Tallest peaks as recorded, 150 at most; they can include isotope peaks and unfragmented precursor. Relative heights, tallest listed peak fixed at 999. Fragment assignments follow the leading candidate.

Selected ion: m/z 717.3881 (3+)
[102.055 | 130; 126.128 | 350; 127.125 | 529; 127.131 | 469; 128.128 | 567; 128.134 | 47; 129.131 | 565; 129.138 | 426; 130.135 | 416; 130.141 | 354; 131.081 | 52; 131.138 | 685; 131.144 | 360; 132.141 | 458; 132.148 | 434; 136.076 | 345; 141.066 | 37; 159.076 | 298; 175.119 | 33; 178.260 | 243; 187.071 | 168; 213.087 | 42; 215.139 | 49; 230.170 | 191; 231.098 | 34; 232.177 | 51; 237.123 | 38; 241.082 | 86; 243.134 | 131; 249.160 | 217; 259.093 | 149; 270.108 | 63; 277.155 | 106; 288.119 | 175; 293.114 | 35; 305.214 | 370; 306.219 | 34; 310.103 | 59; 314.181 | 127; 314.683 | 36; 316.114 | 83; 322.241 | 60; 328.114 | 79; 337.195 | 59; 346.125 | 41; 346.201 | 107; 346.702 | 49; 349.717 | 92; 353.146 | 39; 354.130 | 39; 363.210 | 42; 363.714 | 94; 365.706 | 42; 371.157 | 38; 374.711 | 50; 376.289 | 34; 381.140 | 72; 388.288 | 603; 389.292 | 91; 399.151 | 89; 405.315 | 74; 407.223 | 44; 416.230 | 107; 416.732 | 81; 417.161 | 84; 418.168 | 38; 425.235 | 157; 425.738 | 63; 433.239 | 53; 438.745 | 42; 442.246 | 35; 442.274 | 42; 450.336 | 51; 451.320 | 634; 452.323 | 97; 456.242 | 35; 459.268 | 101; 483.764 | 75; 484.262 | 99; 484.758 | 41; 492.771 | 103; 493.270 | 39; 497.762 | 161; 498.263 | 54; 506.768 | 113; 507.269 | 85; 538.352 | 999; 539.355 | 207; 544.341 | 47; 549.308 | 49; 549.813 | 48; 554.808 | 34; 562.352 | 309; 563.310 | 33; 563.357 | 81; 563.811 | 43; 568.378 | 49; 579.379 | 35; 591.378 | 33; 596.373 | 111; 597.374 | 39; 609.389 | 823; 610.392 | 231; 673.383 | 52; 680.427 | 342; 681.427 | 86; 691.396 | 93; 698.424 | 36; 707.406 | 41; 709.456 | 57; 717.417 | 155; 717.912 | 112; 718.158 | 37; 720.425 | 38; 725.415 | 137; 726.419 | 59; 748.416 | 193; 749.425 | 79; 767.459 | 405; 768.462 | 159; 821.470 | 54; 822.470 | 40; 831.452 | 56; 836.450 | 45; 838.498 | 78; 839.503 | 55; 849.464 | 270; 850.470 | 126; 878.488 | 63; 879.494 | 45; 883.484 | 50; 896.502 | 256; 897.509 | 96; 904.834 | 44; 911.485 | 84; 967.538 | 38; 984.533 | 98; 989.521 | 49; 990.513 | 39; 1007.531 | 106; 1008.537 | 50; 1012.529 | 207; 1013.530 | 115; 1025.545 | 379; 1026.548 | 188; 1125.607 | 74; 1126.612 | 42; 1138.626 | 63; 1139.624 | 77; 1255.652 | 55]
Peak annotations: 451.320 y1, 538.352 y2, 609.389 y3, 680.427 y4, 767.459 y5, 896.502 y6, 1025.545 y7, 1138.626 y8, 159.076 b2, 288.119 b3, 417.161 b4, 849.464 b5, 425.235 b5 2+, 1012.529 b6, 506.768 b6 2+, 1125.607 b7, 563.310 b7 2+, 591.378 y3-H2O, 878.488 y6-H2O, 1007.531 y7-H2O, 141.066 b2-H2O, 270.108 b3-H2O, 399.151 b4-H2O, 831.452 b5-H2O, 416.230 b5-H2O 2+, 497.762 b6-H2O 2+, 821.470 a5, 984.533 a6, 187.071 internal-GE, 215.139 internal-IE-CO, 231.098 internal-EE-CO, 241.082 internal-EE-H2O, 243.134 internal-IE, 249.160 internal-YI-CO, 259.093 internal-EE, 277.155 internal-YI, 316.114 internal-GEE, 328.114 internal-EES-H2O, 346.125 internal-EES, 544.341 internal-EK[TMTpro]-H2O, 562.352 internal-EK[TMTpro], 568.378 internal-K[TMTpro]Y-CO, 596.373 internal-K[TMTpro]Y, 673.383 internal-EEK[TMTpro]-H2O, 691.396 internal-EEK[TMTpro], 707.406 internal-EK[TMTpro]Y-H2O, 709.456 internal-K[TMTpro]YI, 725.415 internal-EK[TMTpro]Y, 748.416 internal-GEEK[TMTpro], 838.498 internal-EK[TMTpro]YI, 102.055 imm. E, 136.076 imm. Y, 305.214 tag ion, 126.128 tag reporter, 127.125 tag reporter, 127.131 tag reporter, 128.128 tag reporter, 128.134 tag reporter, 129.131 tag reporter, 129.138 tag reporter, 130.135 tag reporter, 130.141 tag reporter, 131.138 tag reporter, 131.144 tag reporter, 132.141 tag reporter, 132.148 tag reporter, 306.219 tag ion 13C, 416.732 b5-H2O 2+ 13C, 418.168 b4 13C, 425.738 b5 2+ 13C, 452.323 y1 13C, 498.263 b6-H2O 2+ 13C, 507.269 b6 2+ 13C, 539.355 y2 13C, 563.357 internal-EK[TMTpro] 13C, 563.811 b7 2+ 13C, 597.374 internal-K[TMTpro]Y 13C, 610.392 y3 13C, 681.427 y4 13C, 726.419 internal-EK[TMTpro]Y 13C, 749.425 internal-GEEK[TMTpro] 13C, 768.462 y5 13C, 822.470 a5 13C, 839.503 internal-EK[TMTpro]YI 13C, 850.470 b5 13C, 879.494 y6-H2O 13C, 897.509 y6 13C, 1008.537 y7-H2O 13C, 1013.530 b6 13C, 1026.548 y7 13C, 1126.612 b7 13C, 1139.624 y8 13C
Interpretation: TGEEK[TMTpro]YIEESAASK[TMTpro] (confidence 99%)
Formula: C81[13C]14H154N18[15N]4O33
Calculated mass: 2149.1400 Da
Precursor error: +1.2 ppm
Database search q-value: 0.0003
Protein: Mitochondrial proton/calcium exchanger protein (Letm1, Q9Z2I0)
Position in protein: 592-605
Species: Mus musculus
Stretches of unproven order: T1-G2

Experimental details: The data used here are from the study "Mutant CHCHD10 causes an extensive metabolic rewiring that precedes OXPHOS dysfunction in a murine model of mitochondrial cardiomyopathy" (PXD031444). The sample was sourced from Mus musculus. Experimental condition: material: heart. The proteins were cleaved with trypsin. MS/MS on Orbitrap Fusion Lumos, fragmentation by HCD.